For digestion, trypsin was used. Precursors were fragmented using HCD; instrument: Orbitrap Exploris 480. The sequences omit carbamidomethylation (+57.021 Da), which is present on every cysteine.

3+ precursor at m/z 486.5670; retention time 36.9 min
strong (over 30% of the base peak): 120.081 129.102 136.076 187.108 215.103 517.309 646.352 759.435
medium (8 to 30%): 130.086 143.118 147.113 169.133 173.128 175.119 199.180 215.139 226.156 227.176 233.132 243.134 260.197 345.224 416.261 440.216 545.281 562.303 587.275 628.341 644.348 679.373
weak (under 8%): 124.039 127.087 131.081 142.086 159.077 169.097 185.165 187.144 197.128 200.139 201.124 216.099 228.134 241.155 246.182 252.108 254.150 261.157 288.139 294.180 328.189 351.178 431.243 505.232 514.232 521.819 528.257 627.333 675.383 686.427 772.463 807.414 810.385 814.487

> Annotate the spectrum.
y1 147.11; y2 294.18; y3 431.24; y4 545.28; y5 644.35; y6 807.41; y1-H2O 129.10; y1-NH3 130.09; y4-NH3 528.26; y5-NH3 627.33; b2-CH4SO 197.13; b4-CH4SO 440.22; a2 233.13; int VNH 351.18; imm F 120.08; imm Y 136.08

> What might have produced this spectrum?
M(+15.99)IENFYVNHFK
P(correct): 99%
Also possible: none close

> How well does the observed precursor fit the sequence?
The calculated m/z is 486.5676, so the error is -1.2 ppm.